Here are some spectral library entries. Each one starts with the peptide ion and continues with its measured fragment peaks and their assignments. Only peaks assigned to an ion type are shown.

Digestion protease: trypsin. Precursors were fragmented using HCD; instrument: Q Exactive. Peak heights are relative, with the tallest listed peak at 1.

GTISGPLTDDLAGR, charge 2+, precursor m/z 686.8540
mass 112.087 abundance 0.06 id Imm-R-NH3; mass 127.087 abundance 0.07 id int GP-CO; mass 155.081 abundance 0.24 id int GP;
mass 159.076 abundance 0.11 id b2; mass 173.128 abundance 0.05 id int IS-CO; mass 175.118 abundance 0.28 id y1;
mass 183.113 abundance 0.06 id int IS-H2O; mass 183.149 abundance 0.28 id int PL-CO; mass 187.144 abundance 1.00 id int TI-CO;
mass 201.123 abundance 0.18 id int IS; mass 211.144 abundance 0.26 id int PL; mass 215.139 abundance 0.37 id int TI;
mass 229.117 abundance 0.06 id int DL; mass 242.113 abundance 0.08 id int SGP; mass 244.165 abundance 0.05 id a3;
mass 254.149 abundance 0.31 id b3-H2O; mass 268.163 abundance 0.06 id int GPL; mass 303.178 abundance 0.07 id y3;
mass 341.183 abundance 0.05 id b4-H2O; mass 416.260 abundance 0.32 id y4; mass 470.245 abundance 0.13 id y9-H2O++;
mass 479.253 abundance 0.17 id y9++; mass 531.287 abundance 0.39 id y5; mass 646.314 abundance 0.28 id y6;
mass 747.363 abundance 0.55 id y7; mass 860.445 abundance 0.18 id y8; mass 957.502 abundance 0.61 id y9;
mass 1014.521 abundance 0.59 id y10; mass 1083.532 abundance 0.09 id y11-H2O; mass 1101.555 abundance 0.62 id y11
Conf.: very strong, 99%

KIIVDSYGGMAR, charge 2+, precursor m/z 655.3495
mass 101.107 abundance 0.19 id a1; mass 112.087 abundance 0.16 id Imm-R-NH3; mass 136.075 abundance 0.67 id Imm-Y;
mass 158.092 abundance 0.17 id y1-NH3; mass 175.119 abundance 0.63 id y1; mass 214.191 abundance 0.11 id a2;
mass 242.186 abundance 0.12 id b2; mass 355.268 abundance 0.09 id b3; mass 491.240 abundance 0.14 id y5;
mass 741.333 abundance 0.77 id y7; mass 955.429 abundance 0.66 id y9; mass 1068.514 abundance 1.00 id y10;
mass 1181.587 abundance 0.32 id y11
Conf.: very strong, 99%